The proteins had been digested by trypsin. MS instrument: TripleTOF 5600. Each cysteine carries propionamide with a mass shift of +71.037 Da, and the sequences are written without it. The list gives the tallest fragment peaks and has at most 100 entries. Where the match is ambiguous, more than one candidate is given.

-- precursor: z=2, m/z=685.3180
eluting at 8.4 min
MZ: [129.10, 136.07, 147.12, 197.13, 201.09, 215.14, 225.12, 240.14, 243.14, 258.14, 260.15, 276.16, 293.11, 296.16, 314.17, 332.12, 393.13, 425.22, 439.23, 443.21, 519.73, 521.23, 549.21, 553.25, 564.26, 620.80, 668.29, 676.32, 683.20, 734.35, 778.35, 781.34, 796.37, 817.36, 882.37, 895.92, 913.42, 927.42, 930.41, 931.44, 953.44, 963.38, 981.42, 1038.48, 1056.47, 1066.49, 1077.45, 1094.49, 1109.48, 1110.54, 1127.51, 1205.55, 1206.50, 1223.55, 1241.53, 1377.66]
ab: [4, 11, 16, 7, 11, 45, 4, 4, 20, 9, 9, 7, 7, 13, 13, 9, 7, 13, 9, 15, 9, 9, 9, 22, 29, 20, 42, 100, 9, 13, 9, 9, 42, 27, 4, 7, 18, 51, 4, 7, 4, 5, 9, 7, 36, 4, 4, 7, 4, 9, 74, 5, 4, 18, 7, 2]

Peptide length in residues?
The peptide is 11 residues long.

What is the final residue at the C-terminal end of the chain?
Residue: lysine (K).

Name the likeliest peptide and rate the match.
ELAEMKDNYEK
Confidence: 0.99

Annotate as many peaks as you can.
676.32: precursor-H2O++ | 1127.51: y9 | 927.42: y7 | 215.14: a2 | 668.29: y5 | 1056.47: y8 | 564.26: y9++ | 243.14: b2 | 620.80: y10++ | 913.42: b8-H2O | 1223.55: y10-NH3 | 443.21: b4 | 296.16: b3-H2O | 314.17: b3 | 136.07: imm(Y) | 439.23: y3 | 258.14: y2-H2O | 519.73: y8-H2O++ | 521.23: int KDNY | 276.16: y2 | 1038.48: y8-H2O | 1094.49: b9 | 129.10: y1-H2O | 225.12: b2-H2O | 1066.49: a9 | 1077.45: b9-NH3 | 1109.48: y9-H2O | 1206.50: b10-NH3

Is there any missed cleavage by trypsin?
1 missed, following K6.

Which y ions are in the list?
y2, y3, y5, y7, y8, y9 and y10.

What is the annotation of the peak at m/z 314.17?
Identity of m/z 314.17: b3 - the first 3 residues (ELA), charge 1+.

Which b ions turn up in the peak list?
b2, b3, b4 and b9.